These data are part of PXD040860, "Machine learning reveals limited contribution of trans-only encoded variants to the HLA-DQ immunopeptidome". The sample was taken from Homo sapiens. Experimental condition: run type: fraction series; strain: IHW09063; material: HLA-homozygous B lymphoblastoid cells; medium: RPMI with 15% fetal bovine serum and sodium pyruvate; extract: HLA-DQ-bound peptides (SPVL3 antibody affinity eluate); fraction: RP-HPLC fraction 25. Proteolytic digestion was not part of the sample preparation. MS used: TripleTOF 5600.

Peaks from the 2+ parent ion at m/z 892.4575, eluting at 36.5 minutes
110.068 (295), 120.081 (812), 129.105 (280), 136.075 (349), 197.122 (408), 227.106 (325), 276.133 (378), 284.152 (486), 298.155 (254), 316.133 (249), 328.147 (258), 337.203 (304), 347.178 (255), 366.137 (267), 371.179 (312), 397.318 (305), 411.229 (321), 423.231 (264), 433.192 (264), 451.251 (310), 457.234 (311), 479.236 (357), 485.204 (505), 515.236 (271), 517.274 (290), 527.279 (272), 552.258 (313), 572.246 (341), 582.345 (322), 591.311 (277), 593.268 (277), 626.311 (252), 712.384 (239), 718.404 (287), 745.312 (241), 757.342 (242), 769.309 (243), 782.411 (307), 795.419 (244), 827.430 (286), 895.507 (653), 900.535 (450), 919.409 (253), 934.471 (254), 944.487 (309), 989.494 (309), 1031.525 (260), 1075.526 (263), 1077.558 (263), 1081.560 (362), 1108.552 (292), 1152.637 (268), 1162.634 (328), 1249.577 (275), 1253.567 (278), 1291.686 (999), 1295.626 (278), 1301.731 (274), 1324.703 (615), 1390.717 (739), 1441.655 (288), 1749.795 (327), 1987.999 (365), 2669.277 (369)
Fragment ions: 120.081 imm(F) | 895.507 y7+ | 1324.703 y12+ | 276.133 b2+ | 1081.560 y9+ | 479.236 y4+ | 136.075 imm(Y) | 782.411 y6+ | 517.274 b5+ | 1249.577 y11-H2O+ | 1152.637 y10+ | 347.178 b3+ | 626.311 y5+ | 757.342 b8-NH3+
Peptide: FQALGDAADIRFVYTP (confidence 99%)
Mods: none | Formula: C83H122N20O24 | Calculated mass: 1782.8941 Da | Precursor mass error: +3.6 ppm | Precursor neutral mass: 1782.900 Da | Residues whose order the peaks leave open: F1-Q2, A8-D9, V13-P16